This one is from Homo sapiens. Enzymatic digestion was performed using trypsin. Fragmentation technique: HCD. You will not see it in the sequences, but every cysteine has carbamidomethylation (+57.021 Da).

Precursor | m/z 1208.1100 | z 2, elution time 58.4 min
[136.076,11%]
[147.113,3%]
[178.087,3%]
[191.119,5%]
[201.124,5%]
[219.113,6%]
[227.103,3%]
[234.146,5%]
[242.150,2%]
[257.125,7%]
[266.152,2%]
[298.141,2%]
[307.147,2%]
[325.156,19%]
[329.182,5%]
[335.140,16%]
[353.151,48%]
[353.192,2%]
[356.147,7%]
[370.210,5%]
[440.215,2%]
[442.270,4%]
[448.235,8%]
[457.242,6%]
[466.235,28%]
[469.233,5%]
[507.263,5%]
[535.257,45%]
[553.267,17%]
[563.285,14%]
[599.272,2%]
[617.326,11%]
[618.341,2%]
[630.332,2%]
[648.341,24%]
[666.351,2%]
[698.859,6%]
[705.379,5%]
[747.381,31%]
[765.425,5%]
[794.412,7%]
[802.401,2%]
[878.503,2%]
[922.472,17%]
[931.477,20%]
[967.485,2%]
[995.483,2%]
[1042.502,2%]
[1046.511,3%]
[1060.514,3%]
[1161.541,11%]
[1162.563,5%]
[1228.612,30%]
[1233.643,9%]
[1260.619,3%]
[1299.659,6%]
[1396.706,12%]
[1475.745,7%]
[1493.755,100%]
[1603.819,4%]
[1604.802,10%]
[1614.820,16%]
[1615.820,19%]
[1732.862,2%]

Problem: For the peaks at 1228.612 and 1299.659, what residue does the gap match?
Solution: Subtraction gives 71.047, which matches the residue mass of alanine (A) (71.037).

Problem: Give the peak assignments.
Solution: 147.113 y1, 234.146 y2, 705.379 y7, 931.477 y9, 1060.514 y10, 1228.612 y12, 1299.659 y13, 1396.706 y14, 698.859 y14²⁺, 1493.755 y15, 747.381 y15²⁺, 353.151 b2, 466.235 b3, 553.267 b4, 666.351 b5, 794.412 b6, 922.472 b7, 1042.502 y10-H2O, 1475.745 y15-H2O, 1603.819 y16-H2O, 1604.802 y16-NH3, 802.401 y16-H2O²⁺, 1732.862 y17-NH3, 335.140 b2-H2O, 535.257 b4-H2O, 648.341 b5-H2O, 178.087 a1, 325.156 a2, 201.124 int IS, 227.103 int EP, 242.150 int LQ, 257.125 int QQ, 266.152 int PPA, 298.141 int PAE, 329.182 int SLQ, 356.147 int EPE, 370.210 int LQQ, 442.270 int ISLQ, 457.242 int SLQQ, 563.285 int PPAPAE, 599.272 int PESAVD, 136.076 Y immonium

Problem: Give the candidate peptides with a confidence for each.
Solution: (ac)-YFISLQQPPAPAEPESAVDVSK
How sure: firm